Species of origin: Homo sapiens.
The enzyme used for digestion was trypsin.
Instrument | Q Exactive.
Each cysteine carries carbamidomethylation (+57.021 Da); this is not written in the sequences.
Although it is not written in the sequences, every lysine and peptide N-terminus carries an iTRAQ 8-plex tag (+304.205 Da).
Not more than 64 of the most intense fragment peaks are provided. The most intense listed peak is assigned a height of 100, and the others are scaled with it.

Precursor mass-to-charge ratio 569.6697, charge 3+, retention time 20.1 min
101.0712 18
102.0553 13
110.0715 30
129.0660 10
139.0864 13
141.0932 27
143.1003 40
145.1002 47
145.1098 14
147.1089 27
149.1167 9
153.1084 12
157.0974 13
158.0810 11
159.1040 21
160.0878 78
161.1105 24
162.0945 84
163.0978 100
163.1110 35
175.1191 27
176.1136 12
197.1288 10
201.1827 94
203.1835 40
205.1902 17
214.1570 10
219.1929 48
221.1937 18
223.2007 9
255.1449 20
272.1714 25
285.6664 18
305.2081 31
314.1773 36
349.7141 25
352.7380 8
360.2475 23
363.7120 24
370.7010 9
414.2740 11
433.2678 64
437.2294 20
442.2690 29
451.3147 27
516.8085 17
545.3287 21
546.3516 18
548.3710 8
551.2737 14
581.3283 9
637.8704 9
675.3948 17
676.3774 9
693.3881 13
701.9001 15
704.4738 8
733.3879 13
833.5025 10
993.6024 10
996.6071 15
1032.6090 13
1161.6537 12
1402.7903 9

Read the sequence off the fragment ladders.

Precursor neutral mass is 1705.987 Da (m/z 569.6697, charge state 3+).

y series from the C-terminal end, starting value H2O + H+ (19.018):
y1 175.1191: +156.1013 = R
y2 272.1714: +97.0523 = P
y3 704.4738: +432.3024 = K(+304.21)
y4 833.5025: +129.0287 = E
y6 1032.6090: +199.1065 = a gap that may be A + Q (this step gives no order)
y7 1161.6537: +129.0447 = E
Delta mass, final y ion to intact peptide (MH+): 545.34 = a gap that may be L/I + Q, after taking off the terminal +304.21 (this step gives no order)

Here is the b series, read from the N-terminus and starting from a proton (1.007):
b1 433.2678: +432.2605 = Q with the terminal +304.21
b2 546.3516: +113.0838 = L/I
b3 675.3948: +129.0432 = E

These singly charged ions give only part of the sequence: QLE<gap 199.1065>EKPR. L = Leu or Ile.

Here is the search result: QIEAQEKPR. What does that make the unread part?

AQ accounts for the 199.1065 gap (calc. 199.096).
Peptide mass: 1705.994 Da (calculated).

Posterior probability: 99%
Matched peaks: 175.1191 [y(1)]; 272.1714 [y(2)]; 704.4738 [y(3)]; 352.7380 [y(3)(2+)]; 833.5025 [y(4)]; 1032.6090 [y(6)]; 516.8085 [y(6)(2+)]; 1161.6537 [y(7)]; 581.3283 [y(7)(2+)]; 637.8704 [y(8)(2+)]; 433.2678 [b(1)]; 546.3516 [b(2)]; 675.3948 [b(3)]; 255.1449 [y(2)-17]; 101.0712 [imm(Q)]; 102.0553 [imm(E)]